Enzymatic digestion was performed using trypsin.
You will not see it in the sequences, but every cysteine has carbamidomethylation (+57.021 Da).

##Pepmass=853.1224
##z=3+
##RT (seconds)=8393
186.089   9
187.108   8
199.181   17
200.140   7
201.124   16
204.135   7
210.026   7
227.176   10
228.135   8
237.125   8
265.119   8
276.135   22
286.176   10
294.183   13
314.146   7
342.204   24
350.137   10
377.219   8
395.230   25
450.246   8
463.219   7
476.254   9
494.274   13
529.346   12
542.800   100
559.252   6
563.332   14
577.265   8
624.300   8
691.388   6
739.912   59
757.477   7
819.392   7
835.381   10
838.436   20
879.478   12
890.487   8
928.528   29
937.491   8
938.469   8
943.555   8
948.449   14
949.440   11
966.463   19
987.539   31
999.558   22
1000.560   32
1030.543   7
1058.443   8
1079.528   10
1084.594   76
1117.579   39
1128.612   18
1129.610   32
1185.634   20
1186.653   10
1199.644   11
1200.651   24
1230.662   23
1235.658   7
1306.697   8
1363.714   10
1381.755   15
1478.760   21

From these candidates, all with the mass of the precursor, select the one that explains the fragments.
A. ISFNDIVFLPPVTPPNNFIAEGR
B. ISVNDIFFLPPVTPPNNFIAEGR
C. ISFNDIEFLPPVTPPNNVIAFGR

It is C, ISFNDIEFLPPVTPPNNVIAFGR.

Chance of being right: 99%
Peak labels: 201.124 = b2; 276.135 = internal AFG; 294.183 = internal PPV; 395.230 = internal PPVT; 450.246 = y4; 494.274 = y9^2; 542.800 = y10^2; 559.252 = b5-18; 563.332 = y5; 577.265 = b5; 691.388 = y13^2; 739.912 = y14^2; 819.392 = b7; 890.487 = y8; 938.469 = a8; 948.449 = b8-18; 949.440 = b8-17; 966.463 = b8; 987.539 = y9; 1084.594 = y10; 1185.634 = y11; 1381.755 = y13